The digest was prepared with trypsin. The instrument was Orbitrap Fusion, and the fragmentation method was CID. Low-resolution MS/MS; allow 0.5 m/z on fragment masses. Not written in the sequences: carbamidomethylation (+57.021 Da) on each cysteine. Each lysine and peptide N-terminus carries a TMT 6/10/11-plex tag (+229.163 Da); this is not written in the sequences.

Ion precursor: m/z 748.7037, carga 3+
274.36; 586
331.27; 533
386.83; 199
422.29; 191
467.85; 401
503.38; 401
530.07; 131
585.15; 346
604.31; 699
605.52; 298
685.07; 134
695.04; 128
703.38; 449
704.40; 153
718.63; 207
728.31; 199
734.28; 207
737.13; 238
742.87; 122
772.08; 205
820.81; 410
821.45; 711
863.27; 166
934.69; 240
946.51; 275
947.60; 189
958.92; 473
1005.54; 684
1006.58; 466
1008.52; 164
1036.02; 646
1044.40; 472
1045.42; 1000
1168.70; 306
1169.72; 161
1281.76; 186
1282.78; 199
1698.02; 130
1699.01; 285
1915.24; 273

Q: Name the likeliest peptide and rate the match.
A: VCDVCAAYLSITDTDRR (almost certain)

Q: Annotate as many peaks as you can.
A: y4 2+ (274.36), y2 (331.27), b6 2+ (467.85), b7 2+ (503.38), y9-H2O 2+ (530.07), b8 2+ (585.15), b3 (604.31), b10 2+ (685.07), b4 (703.38), b4 M+1 (704.40), parent-H2O 3+ (742.87), y14 2+ (820.81), y8-NH3 (946.51), y8-NH3 M+1 (947.60), y16 2+ (958.92), b7 (1005.54), b7 M+1 (1006.58), b8 (1168.70), b8 M+1 (1169.72), b9 (1281.76), b13 (1698.02)

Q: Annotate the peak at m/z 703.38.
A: m/z 703.38 represents b4, namely the first 4 residues (VCDV), charge 1+.